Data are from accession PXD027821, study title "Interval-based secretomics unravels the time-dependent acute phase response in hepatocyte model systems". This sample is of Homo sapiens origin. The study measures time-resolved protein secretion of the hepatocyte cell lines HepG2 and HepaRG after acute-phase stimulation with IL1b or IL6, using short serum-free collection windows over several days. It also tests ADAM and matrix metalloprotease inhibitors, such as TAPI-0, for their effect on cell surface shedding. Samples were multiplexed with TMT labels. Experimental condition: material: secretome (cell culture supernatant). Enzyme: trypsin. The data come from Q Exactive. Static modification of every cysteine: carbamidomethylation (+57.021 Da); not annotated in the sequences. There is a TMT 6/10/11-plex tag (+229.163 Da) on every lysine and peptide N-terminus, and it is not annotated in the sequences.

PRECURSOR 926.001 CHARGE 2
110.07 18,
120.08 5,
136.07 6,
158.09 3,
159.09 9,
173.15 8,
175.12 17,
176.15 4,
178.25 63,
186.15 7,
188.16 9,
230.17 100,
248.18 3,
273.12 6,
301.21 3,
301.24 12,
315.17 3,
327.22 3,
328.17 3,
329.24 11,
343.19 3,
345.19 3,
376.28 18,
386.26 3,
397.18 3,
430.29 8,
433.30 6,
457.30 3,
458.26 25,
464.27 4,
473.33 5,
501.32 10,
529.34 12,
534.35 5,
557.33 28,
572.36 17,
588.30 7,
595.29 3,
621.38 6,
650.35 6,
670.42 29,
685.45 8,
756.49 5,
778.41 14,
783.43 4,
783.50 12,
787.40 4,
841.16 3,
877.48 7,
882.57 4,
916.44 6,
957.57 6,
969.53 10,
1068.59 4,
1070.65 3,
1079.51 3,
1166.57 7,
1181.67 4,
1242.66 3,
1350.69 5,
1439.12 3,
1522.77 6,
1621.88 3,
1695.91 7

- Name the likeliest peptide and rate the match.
  * VTAAIASNIWAAYDR, probability 0.99

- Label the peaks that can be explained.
  tag ion (230.17), b4 (572.36), y1 (175.12), a1 (301.24), b1 (329.24), b3 (501.32), imm(W) (159.09), b2 (430.29), b5 (685.45), y10 (1166.57), y14 (1522.77), y2-17 (273.12), b8 (957.57), a3 (473.33), b6 (756.49), y12 (1350.69), b9 (1070.65), int(SNI) (315.17), y5 (595.29)